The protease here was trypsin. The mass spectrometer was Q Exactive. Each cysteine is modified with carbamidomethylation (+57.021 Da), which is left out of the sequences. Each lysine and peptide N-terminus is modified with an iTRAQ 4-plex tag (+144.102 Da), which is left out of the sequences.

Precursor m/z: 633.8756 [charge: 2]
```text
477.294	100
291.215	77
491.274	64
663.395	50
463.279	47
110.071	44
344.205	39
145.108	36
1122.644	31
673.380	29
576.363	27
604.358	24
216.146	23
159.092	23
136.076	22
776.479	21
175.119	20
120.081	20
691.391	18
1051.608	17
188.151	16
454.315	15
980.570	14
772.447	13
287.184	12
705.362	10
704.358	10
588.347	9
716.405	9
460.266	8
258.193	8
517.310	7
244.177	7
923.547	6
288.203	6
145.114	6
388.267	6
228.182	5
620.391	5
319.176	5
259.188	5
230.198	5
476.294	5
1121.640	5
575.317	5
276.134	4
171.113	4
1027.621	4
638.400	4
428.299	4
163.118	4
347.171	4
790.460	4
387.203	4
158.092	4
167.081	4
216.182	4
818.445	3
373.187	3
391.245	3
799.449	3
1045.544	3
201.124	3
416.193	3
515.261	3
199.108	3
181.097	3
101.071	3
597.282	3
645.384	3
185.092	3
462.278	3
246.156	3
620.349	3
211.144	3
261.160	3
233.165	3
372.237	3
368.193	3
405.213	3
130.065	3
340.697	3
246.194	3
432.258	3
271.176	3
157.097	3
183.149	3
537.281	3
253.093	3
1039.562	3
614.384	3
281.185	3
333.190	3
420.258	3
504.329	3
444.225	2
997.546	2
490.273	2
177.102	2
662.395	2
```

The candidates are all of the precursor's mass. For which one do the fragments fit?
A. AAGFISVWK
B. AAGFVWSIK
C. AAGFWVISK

Pick A, AAGFISVWK.

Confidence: almost certain
Assigned peaks: 477.294: y2 | 291.215: y1 | 491.274: b4 | 663.395: y4 | 463.279: a4 | 344.205: b3 | 145.108: tag ion | 673.380: b6-H2O | 576.363: y3 | 604.358: b5 | 216.146: b1 | 159.092: immonium W | 776.479: y5 | 120.081: immonium F | 691.391: b6 | 1051.608: y8 | 188.151: a1 | 980.570: y7 | 772.447: b7-H2O | 287.184: b2 | 460.266: y2-NH3 | 923.547: y6 | 259.188: a2 | 276.134: AGF internal | 790.460: b7 | 373.187: SVW internal | 201.124: IS internal | 645.384: y4-H2O | 462.278: y6^2 | 261.160: FI internal | 233.165: FI-CO internal | 405.213: GFIS internal